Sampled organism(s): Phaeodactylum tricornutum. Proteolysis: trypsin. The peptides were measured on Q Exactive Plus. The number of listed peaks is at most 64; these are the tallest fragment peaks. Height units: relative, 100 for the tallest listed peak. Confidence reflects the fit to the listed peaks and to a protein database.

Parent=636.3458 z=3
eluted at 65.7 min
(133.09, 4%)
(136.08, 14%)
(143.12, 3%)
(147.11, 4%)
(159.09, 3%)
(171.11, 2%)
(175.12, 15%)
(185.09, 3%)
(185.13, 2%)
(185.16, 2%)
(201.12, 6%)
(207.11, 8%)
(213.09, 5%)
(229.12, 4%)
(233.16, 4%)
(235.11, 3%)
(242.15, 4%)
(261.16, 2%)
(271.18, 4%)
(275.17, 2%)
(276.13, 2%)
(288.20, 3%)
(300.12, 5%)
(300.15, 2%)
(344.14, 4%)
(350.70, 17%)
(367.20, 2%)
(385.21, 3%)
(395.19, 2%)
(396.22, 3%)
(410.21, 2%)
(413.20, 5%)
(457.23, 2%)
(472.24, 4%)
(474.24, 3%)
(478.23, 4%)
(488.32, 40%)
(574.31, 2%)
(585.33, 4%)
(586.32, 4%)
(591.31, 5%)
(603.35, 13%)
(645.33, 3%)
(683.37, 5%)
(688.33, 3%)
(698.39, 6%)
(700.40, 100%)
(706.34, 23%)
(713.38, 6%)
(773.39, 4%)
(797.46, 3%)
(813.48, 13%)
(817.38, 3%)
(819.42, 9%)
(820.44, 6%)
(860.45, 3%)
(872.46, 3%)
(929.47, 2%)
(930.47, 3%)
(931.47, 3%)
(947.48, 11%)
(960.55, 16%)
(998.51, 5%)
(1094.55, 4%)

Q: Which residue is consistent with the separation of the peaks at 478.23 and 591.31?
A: That is a gap of 113.08, so it matches leucine or isoleucine (L/I) (residue mass 113.08).

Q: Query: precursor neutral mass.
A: 1906.016 Da, from (m/z − 1.00728) × 3.

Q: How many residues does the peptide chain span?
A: It has 16 residues.

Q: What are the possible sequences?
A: AYKDLDIQFLPDSIIR
How sure: 99%
Alternatives: none in contention

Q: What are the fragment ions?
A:
ion	m/z
y6	700.40
y4	488.32
b6	706.34
y6²⁺	350.70
y8	960.55
y1	175.12
immonium Y	136.08
y5	603.35
y7	813.48
b8	947.48
b7	819.42
a2	207.11
internal-SI	201.12
internal-PDS	300.12
b5	591.31
internal-PD	213.09
y6-NH3	683.37
internal-LPDS	413.20
b4	478.23
b9	1094.55
internal-DLD	344.14
internal-IQ	242.15
y5-NH3	586.32
internal-KDLD	472.24
internal-FL-CO	233.16
internal-DL	229.12
y2-NH3	271.18
b2	235.11
b8²⁺	474.24
b6-H2O	688.33
y2	288.20
internal-PD-CO	185.09
internal-DLDI	457.23
b8-H2O	929.47
internal-FL	261.16
internal-QF	276.13
b7²⁺	410.21

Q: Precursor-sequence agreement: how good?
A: The m/z calculates to 636.3473, so the error is -2.3 ppm.